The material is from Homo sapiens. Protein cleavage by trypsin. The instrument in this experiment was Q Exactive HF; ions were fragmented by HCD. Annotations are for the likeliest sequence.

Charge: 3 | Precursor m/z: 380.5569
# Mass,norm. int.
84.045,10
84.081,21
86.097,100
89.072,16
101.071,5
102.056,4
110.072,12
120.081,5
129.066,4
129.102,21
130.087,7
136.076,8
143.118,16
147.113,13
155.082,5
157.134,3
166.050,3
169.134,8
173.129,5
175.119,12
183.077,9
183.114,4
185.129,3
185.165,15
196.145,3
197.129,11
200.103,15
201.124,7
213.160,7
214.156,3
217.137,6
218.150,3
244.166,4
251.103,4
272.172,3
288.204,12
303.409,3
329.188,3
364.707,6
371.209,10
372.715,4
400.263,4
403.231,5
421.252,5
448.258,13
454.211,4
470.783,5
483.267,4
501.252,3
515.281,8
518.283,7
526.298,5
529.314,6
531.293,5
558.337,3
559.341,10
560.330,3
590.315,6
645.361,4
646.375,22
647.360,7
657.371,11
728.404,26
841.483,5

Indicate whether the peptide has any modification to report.
No, nothing to report.

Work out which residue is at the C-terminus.
Lysine, symbol K.

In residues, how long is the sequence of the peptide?
10 amino acid residues.

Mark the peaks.
147.113 y1
244.166 y2
400.263 y3
529.314 y4
657.371 y5
329.188 y5²⁺
728.404 y6
364.707 y6²⁺
841.483 y7
421.252 y7²⁺
470.783 y8²⁺
200.103 b2
129.102 y1-H2O
130.087 y1-NH3
526.298 y9-NH3²⁺
183.077 b2-NH3
84.045 Imm-E-H2O
84.081 Imm-K-NH3
86.097 Imm-L/I
101.071 Imm-Q
102.056 Imm-E

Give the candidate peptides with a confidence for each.
AQVLAQERPK 99%

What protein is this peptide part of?
Fatty acid synthase (FASN, P49327), residues 1199 to 1208.

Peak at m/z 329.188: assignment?
mz=329.188; ion=y5²⁺; description=the last 5 residues (QERPK), charge 2+

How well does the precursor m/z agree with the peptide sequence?
Theoretical m/z = 380.5559, thus error = +2.6 ppm.